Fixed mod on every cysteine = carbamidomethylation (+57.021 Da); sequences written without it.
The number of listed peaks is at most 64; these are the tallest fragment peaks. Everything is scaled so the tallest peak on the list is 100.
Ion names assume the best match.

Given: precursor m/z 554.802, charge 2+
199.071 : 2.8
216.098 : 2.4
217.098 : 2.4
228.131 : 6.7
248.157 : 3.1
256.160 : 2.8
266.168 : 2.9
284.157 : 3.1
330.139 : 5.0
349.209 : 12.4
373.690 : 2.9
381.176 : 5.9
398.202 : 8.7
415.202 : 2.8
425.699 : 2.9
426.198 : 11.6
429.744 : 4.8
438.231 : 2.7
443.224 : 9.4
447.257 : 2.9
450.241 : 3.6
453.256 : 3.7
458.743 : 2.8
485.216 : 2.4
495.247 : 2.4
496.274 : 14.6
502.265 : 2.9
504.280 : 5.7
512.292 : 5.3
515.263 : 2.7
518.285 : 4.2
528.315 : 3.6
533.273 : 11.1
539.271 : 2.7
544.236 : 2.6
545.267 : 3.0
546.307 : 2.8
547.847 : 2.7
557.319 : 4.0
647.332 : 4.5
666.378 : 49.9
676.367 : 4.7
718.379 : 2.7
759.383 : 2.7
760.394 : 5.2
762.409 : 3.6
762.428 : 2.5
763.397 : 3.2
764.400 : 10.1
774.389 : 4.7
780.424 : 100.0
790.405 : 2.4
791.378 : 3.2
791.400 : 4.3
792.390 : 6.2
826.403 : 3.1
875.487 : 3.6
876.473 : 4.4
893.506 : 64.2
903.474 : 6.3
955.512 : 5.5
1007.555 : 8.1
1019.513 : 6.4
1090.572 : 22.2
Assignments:
199.071 → b2-NH3
216.098 → b2
248.157 → y2
349.209 → y3
426.198 → b4-NH3
443.224 → b4
447.257 → y8++
496.274 → y4
504.280 → y9++
666.378 → y6
760.394 → b7
762.409 → y7-H2O
763.397 → y7-NH3
780.424 → y7
875.487 → y8-H2O
876.473 → y8-NH3
893.506 → y8
1007.555 → y9
Matches: {"TNINLGFTTK": "99%"}
Modified residues: none
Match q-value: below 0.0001
Neutral mass: 1107.589 Da

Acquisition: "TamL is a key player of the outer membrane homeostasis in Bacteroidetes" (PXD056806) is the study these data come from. Sample organism: Flavobacterium johnsoniae. Conditions of this sample: medium: CYE medium. The sample was digested using trypsin. The mass spectrometer used for acquisition was timsTOF Pro.